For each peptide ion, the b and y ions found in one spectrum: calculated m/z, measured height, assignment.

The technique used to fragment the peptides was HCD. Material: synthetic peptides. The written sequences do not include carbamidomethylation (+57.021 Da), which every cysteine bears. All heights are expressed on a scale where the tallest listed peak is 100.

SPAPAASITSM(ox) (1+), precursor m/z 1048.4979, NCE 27
166.053 (Intensität 4) [y1]
185.092 (Intensität 3) [b2]
253.085 (Intensität 11) [y2]
256.129 (Intensität 10) [b3]
353.182 (Intensität 6) [b4]
354.133 (Intensität 16) [y3]
424.219 (Intensität 20) [b5]
467.217 (Intensität 3) [y4]
495.256 (Intensität 55) [b6]
554.249 (Intensität 8) [y5]
582.288 (Intensität 30) [b7]
625.286 (Intensität 10) [y6]
695.372 (Intensität 44) [b8]
696.323 (Intensität 1) [y7]
793.376 (Intensität 100) [y8]
796.420 (Intensität 28) [b9]
864.413 (Intensität 17) [y9]
883.452 (Intensität 13) [b10]
961.466 (Intensität 6) [y10]

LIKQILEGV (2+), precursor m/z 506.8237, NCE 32
118.086 (Intensität 59) [y1]
175.108 (Intensität 100) [y2]
227.175 (Intensität 28) [b2]
298.710 (Intensität 3) [b5++]
304.150 (Intensität 13) [y3]
355.270 (Intensität 4) [b3]
417.234 (Intensität 8) [y4]
419.773 (Intensität 1) [b7++]
448.284 (Intensität 5) [b8++]
483.329 (Intensität 71) [b4]
530.318 (Intensität 3) [y5]
596.413 (Intensität 51) [b5]
658.377 (Intensität 4) [y6]
709.497 (Intensität 21) [b6]
786.472 (Intensität 87) [y7]
838.540 (Intensität 14) [b7]
895.561 (Intensität 8) [b8]
899.556 (Intensität 13) [y8]

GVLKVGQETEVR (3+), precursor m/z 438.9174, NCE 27
157.097 (Intensität 25) [b2]
175.119 (Intensität 6) [y1]
252.642 (Intensität 2) [y4++]
270.181 (Intensität 2) [b3]
274.187 (Intensität 20) [y2]
398.276 (Intensität 1) [b4]
403.230 (Intensität 12) [y3]
459.238 (Intensität 2) [y8++]
497.345 (Intensität 2) [b5]
504.278 (Intensität 24) [y4]
523.285 (Intensität 32) [y9++]
554.366 (Intensität 1) [b6]
570.817 (Intensität 20) [b11++]
579.828 (Intensität 100) [y10++]
633.320 (Intensität 18) [y5]
682.425 (Intensität 4) [b7]
761.379 (Intensität 3) [y6]
811.467 (Intensität 2) [b8]
818.400 (Intensität 28) [y7]
917.469 (Intensität 41) [y8]

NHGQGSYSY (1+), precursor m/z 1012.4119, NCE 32
252.109 (Intensität 100) [b2]
269.113 (Intensität 12) [y2]
309.131 (Intensität 37) [b3]
432.177 (Intensität 5) [y3]
437.189 (Intensität 29) [b4]
494.211 (Intensität 16) [b5]
576.230 (Intensität 3) [y5]
581.243 (Intensität 20) [b6]
704.289 (Intensität 5) [y6]
744.306 (Intensität 18) [b7]
761.310 (Intensität 12) [y7]
831.338 (Intensität 10) [b8]
898.369 (Intensität 25) [y8]

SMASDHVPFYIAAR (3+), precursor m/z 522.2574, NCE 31
175.119 (Intensität 14) [y1]
215.642 (Intensität 1) [y4++]
219.080 (Intensität 17) [b2]
246.156 (Intensität 4) [y2]
290.117 (Intensität 4) [b3]
297.174 (Intensität 1) [y5++]
315.121 (Intensität 31) [b6++]
317.193 (Intensität 25) [y3]
364.655 (Intensität 7) [b7++]
413.182 (Intensität 3) [b8++]
419.235 (Intensität 55) [y7++]
430.277 (Intensität 30) [y4]
593.341 (Intensität 46) [y5]
594.812 (Intensität 1) [y10++]
629.235 (Intensität 30) [b6]
638.328 (Intensität 3) [y11++]
673.846 (Intensität 19) [y12++]
728.303 (Intensität 14) [b7]
740.409 (Intensität 21) [y6]
837.462 (Intensität 100) [y7]
936.530 (Intensität 5) [y8]
972.424 (Intensität 5) [b9]
1135.488 (Intensität 2) [b10]

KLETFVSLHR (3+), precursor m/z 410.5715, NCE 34
156.593 (Intensität 6) [y2++]
175.119 (Intensität 36) [y1]
213.135 (Intensität 5) [y3++]
242.186 (Intensität 3) [b2]
256.651 (Intensität 8) [y4++]
306.185 (Intensität 2) [y5++]
312.178 (Intensität 31) [y2]
371.229 (Intensität 5) [b3]
379.719 (Intensität 1) [y6++]
425.262 (Intensität 24) [y3]
472.277 (Intensität 13) [b4]
512.294 (Intensität 100) [y4]
551.306 (Intensität 1) [y9++]
611.362 (Intensität 22) [y5]
619.345 (Intensität 18) [b5]
718.413 (Intensität 2) [b6]
758.431 (Intensität 6) [y6]
859.478 (Intensität 5) [y7]
988.521 (Intensität 1) [y8]

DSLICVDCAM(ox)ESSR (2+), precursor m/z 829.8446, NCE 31
175.119 (Intensität 8) [y1]
203.066 (Intensität 15) [b2]
262.151 (Intensität 7) [y2]
316.150 (Intensität 63) [b3]
349.183 (Intensität 14) [y3]
429.234 (Intensität 17) [b4]
478.226 (Intensität 10) [y4]
589.265 (Intensität 6) [b5]
615.731 (Intensität 6) [y10++]
625.261 (Intensität 10) [y5]
672.273 (Intensität 2) [y11++]
688.333 (Intensität 1) [b6]
696.298 (Intensität 13) [y6]
856.329 (Intensität 28) [y7]
971.356 (Intensität 66) [y8]
1070.424 (Intensität 45) [y9]
1230.455 (Intensität 100) [y10]
1343.539 (Intensität 17) [y11]